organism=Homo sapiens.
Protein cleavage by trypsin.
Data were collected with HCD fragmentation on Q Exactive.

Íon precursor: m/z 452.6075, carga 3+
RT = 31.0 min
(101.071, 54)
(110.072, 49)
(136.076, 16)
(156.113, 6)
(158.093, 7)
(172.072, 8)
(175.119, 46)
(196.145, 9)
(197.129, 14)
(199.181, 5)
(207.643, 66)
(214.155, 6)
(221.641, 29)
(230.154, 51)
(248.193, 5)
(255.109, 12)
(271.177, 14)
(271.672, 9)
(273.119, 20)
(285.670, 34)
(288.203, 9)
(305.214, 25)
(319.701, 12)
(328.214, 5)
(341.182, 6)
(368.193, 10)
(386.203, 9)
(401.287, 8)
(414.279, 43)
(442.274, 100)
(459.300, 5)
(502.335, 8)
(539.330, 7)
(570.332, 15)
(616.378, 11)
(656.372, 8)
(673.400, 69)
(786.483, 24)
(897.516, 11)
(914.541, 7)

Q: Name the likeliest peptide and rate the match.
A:
- [TMTpro]-HQIGNTLIR - 99%

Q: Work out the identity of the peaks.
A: y1 = 175.119 | y2 = 288.203 | y3 = 401.287 | y4 = 502.335 | y5 = 616.378 | y6 = 673.400 | y7 = 786.483 | y8 = 914.541 | b1 = 442.274 | b1(2+) = 221.641 | b2 = 570.332 | b2(2+) = 285.670 | y1-NH3 = 158.093 | y2-NH3 = 271.177 | y6-NH3 = 656.372 | y8-NH3 = 897.516 | a1 = 414.279 | internal GN = 172.072 | internal GNT-H2O = 255.109 | internal GNT = 273.119 | internal IGNT = 386.203 | Q immonium = 101.071 | H immonium = 110.072 | intact tag = 305.214

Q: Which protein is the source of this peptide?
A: Phosphatase and actin regulator 4 (PHACTR4, Q8IZ21), residues 579 to 587.